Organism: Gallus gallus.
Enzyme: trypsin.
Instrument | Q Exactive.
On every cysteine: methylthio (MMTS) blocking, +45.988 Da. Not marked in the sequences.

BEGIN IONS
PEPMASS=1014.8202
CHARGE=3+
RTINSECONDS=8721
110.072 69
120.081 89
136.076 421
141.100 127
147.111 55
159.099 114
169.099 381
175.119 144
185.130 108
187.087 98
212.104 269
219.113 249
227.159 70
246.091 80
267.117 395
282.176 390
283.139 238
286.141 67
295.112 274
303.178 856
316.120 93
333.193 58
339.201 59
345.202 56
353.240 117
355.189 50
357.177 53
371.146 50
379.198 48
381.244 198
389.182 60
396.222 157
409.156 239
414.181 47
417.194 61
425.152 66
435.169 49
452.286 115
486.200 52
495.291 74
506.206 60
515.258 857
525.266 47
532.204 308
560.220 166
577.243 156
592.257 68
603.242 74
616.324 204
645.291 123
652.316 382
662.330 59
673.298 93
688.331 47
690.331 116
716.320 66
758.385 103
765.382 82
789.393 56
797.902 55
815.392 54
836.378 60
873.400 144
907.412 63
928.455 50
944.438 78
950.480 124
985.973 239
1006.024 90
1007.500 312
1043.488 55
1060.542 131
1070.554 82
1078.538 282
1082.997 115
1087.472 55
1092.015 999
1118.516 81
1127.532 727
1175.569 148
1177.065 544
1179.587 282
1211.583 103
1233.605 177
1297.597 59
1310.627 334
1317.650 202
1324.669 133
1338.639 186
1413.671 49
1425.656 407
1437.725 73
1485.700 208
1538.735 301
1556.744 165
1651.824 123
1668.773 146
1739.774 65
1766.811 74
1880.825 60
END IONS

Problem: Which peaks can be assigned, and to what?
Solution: 1092.02 is y20 2+; 515.26 is y4; 303.18 is y2; 1127.53 is y21 2+; 1177.07 is y22 2+; 136.08 is immonium Y; 1425.66 is y13; 267.12 is a2; 652.32 is y5; 169.10 is int PA; 1310.63 is y12; 1007.50 is y9; 532.20 is int PDGFD; 1538.74 is y14; 1078.54 is y10; 1179.59 is y11; 295.11 is b2; 212.10 is int NP; 409.16 is b3; 985.97 is y18 2+; 283.14 is int NPA; 1317.65 is y25 2+; 1233.61 is y23 2+; 560.22 is b5-NH3; 396.22 is int NPAI; 577.24 is b5; 175.12 is y1; 950.48 is y8; 645.29 is int PDGFDI; 1651.82 is y15; 690.33 is b6; 452.29 is int PAIVA; 1083.00 is y20-H2O 2+; 185.13 is int AI; 673.30 is b6-NH3; 120.08 is immonium F; 1118.52 is y21-H2O 2+; 246.09 is int MN; 110.07 is immonium H; 506.21 is b4; 662.33 is a6; 789.39 is b7; 1043.49 is y19 2+; 414.18 is int MNPA

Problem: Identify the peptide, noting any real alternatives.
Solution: YMNPAIVAPDGFDIIDMTAGGQIHPDQR
Certainty: 99%
Alternatives: none

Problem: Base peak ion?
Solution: m/z: 1092.015 | Ion: y20 2+ | Description: the last 20 residues (PDGFDIIDMTAGGQIHPDQR), charge 2+